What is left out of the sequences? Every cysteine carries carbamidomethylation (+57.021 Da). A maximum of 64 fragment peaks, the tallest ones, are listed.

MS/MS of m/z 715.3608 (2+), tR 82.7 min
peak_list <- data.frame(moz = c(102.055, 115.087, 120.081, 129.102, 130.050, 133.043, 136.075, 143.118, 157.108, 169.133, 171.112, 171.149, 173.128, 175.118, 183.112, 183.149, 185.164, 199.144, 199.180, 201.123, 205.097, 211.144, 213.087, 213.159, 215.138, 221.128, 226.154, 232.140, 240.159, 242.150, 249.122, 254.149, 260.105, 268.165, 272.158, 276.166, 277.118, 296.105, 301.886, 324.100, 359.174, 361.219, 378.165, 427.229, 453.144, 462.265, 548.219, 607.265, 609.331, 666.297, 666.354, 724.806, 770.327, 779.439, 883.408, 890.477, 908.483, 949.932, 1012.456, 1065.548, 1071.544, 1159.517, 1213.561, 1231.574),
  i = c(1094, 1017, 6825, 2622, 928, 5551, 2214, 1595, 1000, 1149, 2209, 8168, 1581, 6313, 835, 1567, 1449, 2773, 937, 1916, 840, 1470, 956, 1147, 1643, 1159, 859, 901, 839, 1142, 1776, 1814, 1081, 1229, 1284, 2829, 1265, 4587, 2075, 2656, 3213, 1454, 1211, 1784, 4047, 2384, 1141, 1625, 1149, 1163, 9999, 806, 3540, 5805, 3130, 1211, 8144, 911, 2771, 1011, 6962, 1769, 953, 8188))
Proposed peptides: {"VVCYELGFTSVR": 0.99}
PTMs: only the fixed ones; Chemical formula: C64H100N16O19S; Monoisotopic mass: 1428.7071 Da; Precursor error: -0.1 ppm; Bond coverage: 9 of 11; Protein's organism: Stylophora pistillata; Residues the ladder does not order: S10-V11
Peak assignments:
immonium E	102.06
immonium F	120.08
immonium C(cam)	133.04
immonium Y	136.08
int(LG-CO)	143.12
y1-H2O	157.11
int(LG)	171.11
a2	171.15
y1	175.12
b2	199.14
int(GF)	205.10
int(FT-CO)	221.13
int(FT)	249.12
int(VC)	260.11
int(CY-CO)	296.11
int(CY)	324.10
b3	359.17
y3	361.22
int(CYE)	453.14
y4	462.27
y5	609.33
y6	666.35
y7	779.44
y8-H2O	890.48
y8	908.48
y9	1071.54
y10-H2O	1213.56
y10	1231.57

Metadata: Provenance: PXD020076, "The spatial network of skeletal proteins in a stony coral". organism=Stylophora pistillata. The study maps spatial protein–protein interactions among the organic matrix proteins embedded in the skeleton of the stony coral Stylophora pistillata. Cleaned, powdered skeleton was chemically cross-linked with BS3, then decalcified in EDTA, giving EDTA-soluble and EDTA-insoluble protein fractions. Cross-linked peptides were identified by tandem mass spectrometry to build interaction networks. Sample details: material: skeleton (cleaned skeletal powder); treatment: BS3 cross-linking; extract: EDTA-insoluble skeletal organic matrix. The digest was prepared with trypsin. Spectra were acquired on Q Exactive HF.